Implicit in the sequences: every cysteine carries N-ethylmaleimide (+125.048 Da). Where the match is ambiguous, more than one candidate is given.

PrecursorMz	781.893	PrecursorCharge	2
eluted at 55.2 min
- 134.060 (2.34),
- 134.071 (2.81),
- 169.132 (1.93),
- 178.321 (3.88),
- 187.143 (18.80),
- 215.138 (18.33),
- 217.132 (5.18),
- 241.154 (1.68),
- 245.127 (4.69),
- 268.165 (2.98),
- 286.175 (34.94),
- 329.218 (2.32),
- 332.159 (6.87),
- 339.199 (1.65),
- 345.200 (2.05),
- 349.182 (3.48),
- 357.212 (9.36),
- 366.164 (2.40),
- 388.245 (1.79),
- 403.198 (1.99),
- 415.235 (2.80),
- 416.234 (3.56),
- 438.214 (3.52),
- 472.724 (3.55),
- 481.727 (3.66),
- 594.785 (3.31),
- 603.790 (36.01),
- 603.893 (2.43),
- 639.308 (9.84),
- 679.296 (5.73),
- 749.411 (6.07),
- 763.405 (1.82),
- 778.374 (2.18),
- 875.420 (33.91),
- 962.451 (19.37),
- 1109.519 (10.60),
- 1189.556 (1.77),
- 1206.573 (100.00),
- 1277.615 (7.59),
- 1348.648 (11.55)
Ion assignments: y(11) (1206.573), y(11)^2 (603.790), b(3) (286.175), y(8) (875.420), y(9) (962.451), a(2) (187.143), b(2) (215.138), y(13) (1348.648), y(10) (1109.519), y(12)^2 (639.308), b(4) (357.212), y(12) (1277.615), y(3)-NH3 (332.159), y(6) (679.296), y(2)-NH3 (245.127), y(9)^2 (481.727), y(9)-H2O^2 (472.724), y(8)^2 (438.214), y(3) (349.182), y(11)-H2O^2 (594.785), b(3)-H2O (268.165), a(4) (329.218), y(7) (778.374), int(APFS) (403.198), y(11)-NH3 (1189.556), b(4)-H2O (339.199)
Ranked matches:
1) TLAAPFSPVSQDSSR 0.99
Modified residues: none
Theoretical neutral mass: 1561.7736 Da
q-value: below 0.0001
Cleavage: one end was not made by the enzyme

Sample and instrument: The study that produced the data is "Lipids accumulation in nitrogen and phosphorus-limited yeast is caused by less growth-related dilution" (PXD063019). Species in the dataset: Yarrowia lipolytica and Rhodotorula toruloides. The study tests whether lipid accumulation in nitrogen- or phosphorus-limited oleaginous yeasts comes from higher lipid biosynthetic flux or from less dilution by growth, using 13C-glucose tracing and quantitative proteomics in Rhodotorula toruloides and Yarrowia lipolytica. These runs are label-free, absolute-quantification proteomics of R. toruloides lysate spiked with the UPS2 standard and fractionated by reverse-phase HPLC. Sample details: strain: IFO0880; material: cells; method: label-free data-dependent acquisition, Orbitrap Fusion Lumos. Proteins were cut into peptides with trypsin. Fragmentation by HCD.